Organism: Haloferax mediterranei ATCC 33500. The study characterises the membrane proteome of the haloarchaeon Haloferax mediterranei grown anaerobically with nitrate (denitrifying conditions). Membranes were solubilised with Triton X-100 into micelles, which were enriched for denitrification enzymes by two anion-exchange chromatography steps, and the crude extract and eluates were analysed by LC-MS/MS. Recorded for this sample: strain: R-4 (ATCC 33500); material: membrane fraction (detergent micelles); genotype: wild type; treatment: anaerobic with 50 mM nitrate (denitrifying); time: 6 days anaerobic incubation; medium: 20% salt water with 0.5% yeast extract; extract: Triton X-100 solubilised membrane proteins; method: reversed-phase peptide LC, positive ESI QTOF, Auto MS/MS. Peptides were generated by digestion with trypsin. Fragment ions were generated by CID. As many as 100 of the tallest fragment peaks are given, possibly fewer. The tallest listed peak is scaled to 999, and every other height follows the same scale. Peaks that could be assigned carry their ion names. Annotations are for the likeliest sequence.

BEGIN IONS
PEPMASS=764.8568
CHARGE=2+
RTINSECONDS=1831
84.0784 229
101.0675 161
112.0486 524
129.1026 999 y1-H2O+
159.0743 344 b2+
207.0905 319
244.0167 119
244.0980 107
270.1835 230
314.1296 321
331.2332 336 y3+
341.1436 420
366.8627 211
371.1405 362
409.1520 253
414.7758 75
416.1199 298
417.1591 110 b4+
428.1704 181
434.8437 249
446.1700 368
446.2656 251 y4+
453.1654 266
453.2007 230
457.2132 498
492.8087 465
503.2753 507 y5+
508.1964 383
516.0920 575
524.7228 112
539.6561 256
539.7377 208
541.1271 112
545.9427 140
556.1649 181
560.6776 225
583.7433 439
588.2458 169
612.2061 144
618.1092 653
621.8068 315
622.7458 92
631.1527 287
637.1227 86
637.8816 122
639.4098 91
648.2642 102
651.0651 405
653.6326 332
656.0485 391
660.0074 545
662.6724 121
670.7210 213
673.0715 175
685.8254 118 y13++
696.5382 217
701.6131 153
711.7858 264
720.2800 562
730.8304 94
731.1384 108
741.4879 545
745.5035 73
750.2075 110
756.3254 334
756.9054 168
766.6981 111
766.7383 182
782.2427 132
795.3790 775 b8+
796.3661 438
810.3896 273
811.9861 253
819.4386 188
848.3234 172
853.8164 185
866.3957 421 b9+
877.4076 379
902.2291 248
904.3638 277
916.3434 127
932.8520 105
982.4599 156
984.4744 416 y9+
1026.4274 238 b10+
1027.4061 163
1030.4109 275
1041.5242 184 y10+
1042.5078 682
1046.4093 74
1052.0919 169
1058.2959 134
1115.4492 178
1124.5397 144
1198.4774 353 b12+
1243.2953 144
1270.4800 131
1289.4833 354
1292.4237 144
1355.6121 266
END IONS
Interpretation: SAEEAGHIAC(cam)GDALK (0.99)
PTMs: carbamidomethylation on C10 | Calculated mass: 1527.6988 Da | Share of listed intensity explained: 19% | Bond coverage: 9 of 14 | Protein: Electron transfer flavoprotein (fixC, I3R4M1) | Location: 38-52 | Order taken from the database: S1-A2, H7-I8, A13-K15